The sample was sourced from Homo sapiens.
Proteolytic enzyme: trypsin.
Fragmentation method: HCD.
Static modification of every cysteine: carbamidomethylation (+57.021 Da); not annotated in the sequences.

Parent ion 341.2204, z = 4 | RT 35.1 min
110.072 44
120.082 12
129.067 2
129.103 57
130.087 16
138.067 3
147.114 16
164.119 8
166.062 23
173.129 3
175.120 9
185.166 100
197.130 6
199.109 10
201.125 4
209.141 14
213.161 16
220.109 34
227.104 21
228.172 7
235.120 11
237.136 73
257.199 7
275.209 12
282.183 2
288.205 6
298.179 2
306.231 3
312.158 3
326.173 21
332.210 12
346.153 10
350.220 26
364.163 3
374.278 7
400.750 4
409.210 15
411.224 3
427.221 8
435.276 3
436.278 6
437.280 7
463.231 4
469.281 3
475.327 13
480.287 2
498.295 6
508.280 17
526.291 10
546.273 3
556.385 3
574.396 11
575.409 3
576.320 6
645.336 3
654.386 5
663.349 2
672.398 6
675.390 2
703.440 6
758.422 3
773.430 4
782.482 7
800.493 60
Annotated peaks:
147.114,y1
275.209,y2
374.278,y3
475.327,y4
574.396,y5
703.440,y6
800.493,y7
400.750,y7 2+
469.281,y8 2+
213.161,b2
129.103,y1-H2O
130.087,y1-NH3
257.199,y2-H2O
556.385,y5-H2O
782.482,y7-H2O
185.166,a2
326.173,internal-PEV
346.153,internal-HPE-H2O
350.220,internal-IVH
364.163,internal-HPE
427.221,internal-PEVT
463.231,internal-VHPE
526.291,internal-PEVTV
654.386,internal-PEVTVK
110.072,imm. H
Match: LVIVHPEVTVKK
Conf.: very strong
Mods: none
Chemical formula: C64H112N16O16
Theoretical neutral mass: 1360.8442 Da
Share of listed intensity explained: 57%
Protein: Gem-associated protein 4 (GEMIN4, P57678)
Observed mass: 1360.852 Da
Order not fixed by the main ion series: L1-V2, I3-V4